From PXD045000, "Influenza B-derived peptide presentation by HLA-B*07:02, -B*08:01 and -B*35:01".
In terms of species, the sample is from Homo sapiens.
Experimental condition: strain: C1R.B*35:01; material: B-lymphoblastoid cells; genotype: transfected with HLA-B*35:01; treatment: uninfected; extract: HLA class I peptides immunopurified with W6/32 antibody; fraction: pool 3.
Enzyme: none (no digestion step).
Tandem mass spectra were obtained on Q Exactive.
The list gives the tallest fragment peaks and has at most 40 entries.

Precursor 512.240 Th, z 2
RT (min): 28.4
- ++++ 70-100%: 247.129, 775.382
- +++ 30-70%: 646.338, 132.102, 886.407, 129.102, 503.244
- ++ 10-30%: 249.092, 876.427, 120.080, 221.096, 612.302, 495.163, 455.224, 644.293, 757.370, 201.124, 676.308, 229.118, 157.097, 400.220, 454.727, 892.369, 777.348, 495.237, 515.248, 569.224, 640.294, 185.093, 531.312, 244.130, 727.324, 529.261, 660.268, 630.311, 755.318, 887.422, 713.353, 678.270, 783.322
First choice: M[Oxidation]TEDKGVDL
How sure: 0.99
Chemical formula: C41H70N10O18S
Monoisotopic mass: 1022.4590 Da
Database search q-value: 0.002
Protein match: Ras-related protein Rab-24 (RAB24, Q969Q5)
Protein positions: 181-189
Protein's organism: Homo sapiens
Precursor neutral mass: 1022.465 Da
Peak annotations: 129.102 -> internal GV-CO, 132.102 -> y1, 157.097 -> internal GV, 185.093 -> b2-CH4SO, 221.096 -> a2, 229.118 -> y2-H2O, 244.130 -> internal DK, 247.129 -> y2, 249.092 -> b2, 400.220 -> internal DKGV, 531.312 -> y5, 646.338 -> y6, 660.268 -> b6-H2O, 678.270 -> b6, 757.370 -> y7-H2O, 775.382 -> y7, 777.348 -> b7, 876.427 -> y8, 892.369 -> b8